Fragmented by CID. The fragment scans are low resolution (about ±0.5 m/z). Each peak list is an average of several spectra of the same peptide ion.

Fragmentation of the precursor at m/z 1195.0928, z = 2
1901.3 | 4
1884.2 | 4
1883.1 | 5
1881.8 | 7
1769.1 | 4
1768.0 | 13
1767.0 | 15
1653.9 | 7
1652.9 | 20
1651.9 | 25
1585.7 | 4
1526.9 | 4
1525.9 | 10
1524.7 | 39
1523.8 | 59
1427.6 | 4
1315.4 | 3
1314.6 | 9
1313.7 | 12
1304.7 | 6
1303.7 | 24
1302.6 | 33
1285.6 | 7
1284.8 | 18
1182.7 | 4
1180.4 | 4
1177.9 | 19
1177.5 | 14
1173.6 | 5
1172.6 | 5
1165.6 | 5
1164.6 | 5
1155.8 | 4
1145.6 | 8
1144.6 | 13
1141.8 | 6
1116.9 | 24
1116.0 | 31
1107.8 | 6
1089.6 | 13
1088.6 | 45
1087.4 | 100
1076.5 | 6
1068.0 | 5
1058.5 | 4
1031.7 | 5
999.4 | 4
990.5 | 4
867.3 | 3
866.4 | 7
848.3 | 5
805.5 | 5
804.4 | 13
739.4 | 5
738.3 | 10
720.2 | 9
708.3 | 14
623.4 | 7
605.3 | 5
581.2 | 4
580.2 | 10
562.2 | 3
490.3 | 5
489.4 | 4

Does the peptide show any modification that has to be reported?
No modification to report.

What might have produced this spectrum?
#1 ASPHDDDKPILLPGEWEVNTR	0.99

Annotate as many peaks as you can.
y9 = 1087.4, y13 = 1523.8, y9 M+1 = 1088.6, y13 M+1 = 1524.7, b12 = 1302.6, y19²⁺ = 1116.0, y14 = 1651.9, b12 M+1 = 1303.7, y14 M+1 = 1652.9, b12-H2O = 1284.8, y15 = 1767.0, y15 M+1 = 1768.0, y6 = 804.4, y11 = 1313.7, b7 = 738.3, b7-H2O = 720.2, y11 M+1 = 1314.6, b8 = 866.4, b10 = 1076.5, b8-H2O = 848.3, b11-NH3 = 1172.6, b6-H2O = 605.3, y6 M+1 = 805.5, b5-H2O = 490.3, b11-NH3 M+1 = 1173.6, b7 M+1 = 739.4, y8 = 990.5, b15 = 1585.7, y4 = 489.4, y10-H2O = 1182.7, b10-H2O = 1058.5, b8 M+1 = 867.3

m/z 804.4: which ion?
The ion observed at m/z 804.4 is y6. It represents the last 6 residues (WEVNTR), charge 1+.